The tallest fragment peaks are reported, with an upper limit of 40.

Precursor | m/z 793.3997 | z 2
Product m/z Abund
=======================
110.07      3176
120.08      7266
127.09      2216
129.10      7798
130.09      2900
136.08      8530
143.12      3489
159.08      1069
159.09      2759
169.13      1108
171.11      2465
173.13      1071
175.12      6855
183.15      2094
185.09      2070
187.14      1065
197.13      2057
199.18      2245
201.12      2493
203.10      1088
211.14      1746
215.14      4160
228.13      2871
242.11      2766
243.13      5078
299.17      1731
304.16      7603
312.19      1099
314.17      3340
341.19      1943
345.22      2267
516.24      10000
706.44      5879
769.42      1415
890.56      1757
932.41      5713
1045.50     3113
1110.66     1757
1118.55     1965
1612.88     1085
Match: ELAVQLGMLDPDER
ID confidence: secure, 98%
Elemental formula: C67H112N18O24S; Calculated mass: 1584.7818 Da; Bonds covered: 7 of 13; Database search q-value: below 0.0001; Measured neutral mass: 1584.785 Da
Fragment assignments: 516.24 y4; 304.16 y2; 175.12 y1; 932.41 y8; 243.13 b2; 215.14 a2; 314.17 b3; 1045.50 y9; 299.17 internal AVQ

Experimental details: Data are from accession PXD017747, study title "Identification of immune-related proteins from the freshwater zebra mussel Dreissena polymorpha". Biological source: Dreissena polymorpha. The peptides result from digestion with trypsin. The mass spectrometer used for acquisition was Q Exactive HF.